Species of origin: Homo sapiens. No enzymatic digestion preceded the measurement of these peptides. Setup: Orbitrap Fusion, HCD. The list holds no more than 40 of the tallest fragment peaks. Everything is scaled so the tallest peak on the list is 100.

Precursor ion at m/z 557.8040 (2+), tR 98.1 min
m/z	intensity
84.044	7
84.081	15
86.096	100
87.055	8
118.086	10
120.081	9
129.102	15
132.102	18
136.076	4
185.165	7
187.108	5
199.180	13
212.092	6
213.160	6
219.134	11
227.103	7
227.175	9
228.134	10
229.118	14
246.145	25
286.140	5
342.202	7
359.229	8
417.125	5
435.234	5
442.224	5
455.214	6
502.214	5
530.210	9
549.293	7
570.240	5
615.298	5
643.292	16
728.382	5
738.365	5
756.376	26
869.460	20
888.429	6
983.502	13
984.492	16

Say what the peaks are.
y1 = 132.102 | y2 = 246.145 | y3 = 359.229 | y8 = 888.429 | b2 = 227.175 | b3 = 342.202 | b6 = 643.292 | b7 = 756.376 | b8 = 869.460 | b9 = 983.502 | y2-H2O = 228.134 | y2-NH3 = 229.118 | y9-NH3 = 984.492 | b7-H2O = 738.365 | a2 = 199.180 | a6 = 615.298 | a7 = 728.382 | precursor-NH3++ = 549.293 | int. DGL = 286.140 | int. DEDG = 417.125 | E-H2O immonium = 84.044 | L/I immonium = 86.096 | N immonium = 87.055

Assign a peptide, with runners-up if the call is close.
- IIDEDGLLNL (98%)

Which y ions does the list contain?
y1, y2, y3 and y8.

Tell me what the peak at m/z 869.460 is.
m/z 869.460 is identified as b8, representing the first 8 residues (IIDEDGLL), charge 1+.